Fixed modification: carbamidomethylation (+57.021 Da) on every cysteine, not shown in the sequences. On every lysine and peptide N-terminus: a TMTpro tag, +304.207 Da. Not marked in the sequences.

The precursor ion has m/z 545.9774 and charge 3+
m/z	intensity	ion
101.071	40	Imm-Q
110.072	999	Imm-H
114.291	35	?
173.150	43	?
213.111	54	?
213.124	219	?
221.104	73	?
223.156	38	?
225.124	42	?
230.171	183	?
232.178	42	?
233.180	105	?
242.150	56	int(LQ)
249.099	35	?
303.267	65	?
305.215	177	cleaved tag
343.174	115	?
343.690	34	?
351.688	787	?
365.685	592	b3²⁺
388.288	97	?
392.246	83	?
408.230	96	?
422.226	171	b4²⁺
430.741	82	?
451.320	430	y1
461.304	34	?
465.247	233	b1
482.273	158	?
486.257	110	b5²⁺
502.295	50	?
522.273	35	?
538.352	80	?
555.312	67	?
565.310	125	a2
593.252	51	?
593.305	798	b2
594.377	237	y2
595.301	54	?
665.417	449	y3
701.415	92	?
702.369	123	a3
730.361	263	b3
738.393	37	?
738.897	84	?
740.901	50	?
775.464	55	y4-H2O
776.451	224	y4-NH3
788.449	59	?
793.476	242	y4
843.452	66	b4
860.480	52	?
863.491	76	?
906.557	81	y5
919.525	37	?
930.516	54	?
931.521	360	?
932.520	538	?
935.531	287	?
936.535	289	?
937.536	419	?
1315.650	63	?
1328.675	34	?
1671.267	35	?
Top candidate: CQHLQAE[+14.0157]K 90%
Mass error: +2.7 ppm
Cleavages seen: 7 of 7
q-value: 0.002
Protein: Myosin-9 (MYH9, P35579)
Location: 931-938
Protein's organism: Homo sapiens
Order not shown by the fragments: none

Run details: The sample material stems from Homo sapiens. Cells heated 3 min at 8 temperatures (41–63 °C), freeze-thaw lysis, soluble fraction digested with Lys-C/trypsin, TMTpro 16-plex labeled (two cell lines per set), HiRIEF fractionation (pI 3-10), nanoLC C18 on Q Exactive HF, DDA top5 HCD. Conditions of this sample: material: cells; health: childhood B cell precursor acute lymphoblastic leukemia; extract: soluble protein after heat treatment; fraction: 57. enzyme=trypsin. Note that the data were acquired on Q Exactive HF with HCD fragmentation.